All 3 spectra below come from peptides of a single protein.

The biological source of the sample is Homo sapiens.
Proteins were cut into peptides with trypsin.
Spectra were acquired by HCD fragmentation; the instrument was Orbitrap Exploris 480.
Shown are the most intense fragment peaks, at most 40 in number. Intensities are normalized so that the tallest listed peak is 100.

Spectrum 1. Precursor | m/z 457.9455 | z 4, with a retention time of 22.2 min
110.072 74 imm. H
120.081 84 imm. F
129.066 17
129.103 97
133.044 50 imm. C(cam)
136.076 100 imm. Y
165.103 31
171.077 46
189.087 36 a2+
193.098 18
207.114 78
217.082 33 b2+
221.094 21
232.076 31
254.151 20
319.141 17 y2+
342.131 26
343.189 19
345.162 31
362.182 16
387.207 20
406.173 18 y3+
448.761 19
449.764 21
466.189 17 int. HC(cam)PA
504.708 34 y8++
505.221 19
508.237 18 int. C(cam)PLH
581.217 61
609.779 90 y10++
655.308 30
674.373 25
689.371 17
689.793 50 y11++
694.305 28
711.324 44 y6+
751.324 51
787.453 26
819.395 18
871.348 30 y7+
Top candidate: TDSFC(cam)PLHC(cam)PAHSHY - almost certain

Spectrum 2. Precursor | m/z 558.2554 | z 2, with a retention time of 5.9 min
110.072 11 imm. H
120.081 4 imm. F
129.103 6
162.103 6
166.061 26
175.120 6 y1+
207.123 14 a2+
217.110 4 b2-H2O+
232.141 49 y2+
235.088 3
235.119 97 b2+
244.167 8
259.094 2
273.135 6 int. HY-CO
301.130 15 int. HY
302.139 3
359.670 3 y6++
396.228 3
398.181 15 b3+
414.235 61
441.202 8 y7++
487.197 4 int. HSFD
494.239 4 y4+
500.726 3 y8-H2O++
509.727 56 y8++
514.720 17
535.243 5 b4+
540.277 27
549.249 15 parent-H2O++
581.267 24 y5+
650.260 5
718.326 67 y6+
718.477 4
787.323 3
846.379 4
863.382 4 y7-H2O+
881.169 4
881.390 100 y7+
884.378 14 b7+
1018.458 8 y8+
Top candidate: PHYHSFDGR - almost certain

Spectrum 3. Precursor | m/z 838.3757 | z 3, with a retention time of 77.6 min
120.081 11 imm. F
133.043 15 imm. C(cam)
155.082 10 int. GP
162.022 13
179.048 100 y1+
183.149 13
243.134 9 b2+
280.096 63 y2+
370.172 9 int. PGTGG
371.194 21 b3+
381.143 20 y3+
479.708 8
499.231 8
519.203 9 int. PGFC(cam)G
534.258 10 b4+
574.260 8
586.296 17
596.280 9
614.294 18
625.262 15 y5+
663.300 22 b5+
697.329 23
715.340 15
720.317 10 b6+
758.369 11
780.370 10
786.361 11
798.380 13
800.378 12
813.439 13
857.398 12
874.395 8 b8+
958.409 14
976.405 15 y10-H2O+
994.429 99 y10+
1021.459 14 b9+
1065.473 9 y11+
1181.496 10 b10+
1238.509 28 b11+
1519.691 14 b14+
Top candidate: LEQYEGPGFC(cam)GPLAPGTGGPFTTC(cam) - almost certain

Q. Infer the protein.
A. IgGFc-binding protein (FCGBP, Q9Y6R7).